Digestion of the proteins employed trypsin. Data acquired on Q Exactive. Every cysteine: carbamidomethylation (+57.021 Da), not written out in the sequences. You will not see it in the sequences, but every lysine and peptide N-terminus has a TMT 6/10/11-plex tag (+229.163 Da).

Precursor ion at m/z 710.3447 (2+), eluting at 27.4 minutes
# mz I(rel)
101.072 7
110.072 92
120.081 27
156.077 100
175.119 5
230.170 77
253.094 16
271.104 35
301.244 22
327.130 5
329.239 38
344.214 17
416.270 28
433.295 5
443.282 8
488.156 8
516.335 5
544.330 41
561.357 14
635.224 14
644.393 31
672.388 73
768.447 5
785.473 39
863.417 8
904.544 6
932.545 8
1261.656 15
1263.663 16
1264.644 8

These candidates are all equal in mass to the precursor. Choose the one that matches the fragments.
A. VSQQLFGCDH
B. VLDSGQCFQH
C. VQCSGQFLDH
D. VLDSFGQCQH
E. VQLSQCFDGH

Candidate A.

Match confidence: firm, 99%
Assignments:
mz,ion
156.077,y1
110.072,imm(H)
230.170,intact tag
672.388,b4
544.330,b3
785.473,b5
329.239,b1
271.104,y2
644.393,a4
416.270,b2
120.081,imm(F)
301.244,a1
253.094,y2-H2O
635.224,y5
932.545,b6
488.156,y4
101.072,imm(Q)
904.544,a6
768.447,b5-NH3
516.335,a3